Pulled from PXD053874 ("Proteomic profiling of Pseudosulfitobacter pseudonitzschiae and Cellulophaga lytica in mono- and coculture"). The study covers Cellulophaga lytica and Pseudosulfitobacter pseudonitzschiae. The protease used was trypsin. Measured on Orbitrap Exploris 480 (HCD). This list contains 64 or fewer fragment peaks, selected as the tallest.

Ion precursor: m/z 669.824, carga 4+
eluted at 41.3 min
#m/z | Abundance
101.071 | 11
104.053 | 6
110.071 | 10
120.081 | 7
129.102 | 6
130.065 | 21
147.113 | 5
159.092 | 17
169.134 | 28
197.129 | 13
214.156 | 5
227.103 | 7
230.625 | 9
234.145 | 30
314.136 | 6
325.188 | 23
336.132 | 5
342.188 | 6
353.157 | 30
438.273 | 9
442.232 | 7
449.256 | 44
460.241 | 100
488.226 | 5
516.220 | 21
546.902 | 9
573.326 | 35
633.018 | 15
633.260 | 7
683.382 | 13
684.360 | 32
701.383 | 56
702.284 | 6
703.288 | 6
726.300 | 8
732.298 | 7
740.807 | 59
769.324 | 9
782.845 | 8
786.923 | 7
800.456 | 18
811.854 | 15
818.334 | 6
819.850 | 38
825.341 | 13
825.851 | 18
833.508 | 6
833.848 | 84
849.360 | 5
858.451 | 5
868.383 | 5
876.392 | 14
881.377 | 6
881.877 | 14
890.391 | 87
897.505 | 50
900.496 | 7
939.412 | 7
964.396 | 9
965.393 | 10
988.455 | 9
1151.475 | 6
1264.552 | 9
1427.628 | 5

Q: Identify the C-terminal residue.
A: Lysine [K].

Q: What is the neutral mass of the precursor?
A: 2675.267 Da, where the mass equals 4 times (m/z − 1.00728).

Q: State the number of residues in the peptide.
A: A total of 21 residues.

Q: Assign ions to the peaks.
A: y1 = 147.113, y2 = 234.145, y4 = 460.241, y4^2 = 230.625, y5 = 573.326, y6 = 701.383, y7 = 800.456, y8 = 897.505, y8^2 = 449.256, b3 = 353.157, b4 = 516.220, b7 = 964.396, b11^2 = 740.807, b12^2 = 833.848, b13^2 = 890.391, b15^2 = 988.455, y1-18 = 129.102, y4-18 = 442.232, y6-17 = 684.360, y6-18^2 = 342.188, b3-17 = 336.132, b11-17^2 = 732.298, b12-17^2 = 825.341, b13-18^2 = 881.377, b13-17^2 = 881.877, a4 = 488.226, int(PV-28) = 169.134, int(PV) = 197.129, int(PE) = 227.103, int(PES) = 314.136, int(PVQ) = 325.188, int(LPVQ) = 438.273, imm Q = 101.071, imm M = 104.053, imm H = 110.071, imm F = 120.081, imm W = 159.092, b7 13C = 965.393

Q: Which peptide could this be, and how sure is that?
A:
#1 TNHYWFDMNRDWLPVQLPESK [almost certain]

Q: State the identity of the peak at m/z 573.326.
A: m/z 573.326 is due to y5, that is, the last 5 residues (LPESK), charge 1+.

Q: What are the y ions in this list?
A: y1, y2, y4, y5, y6, y7 and y8.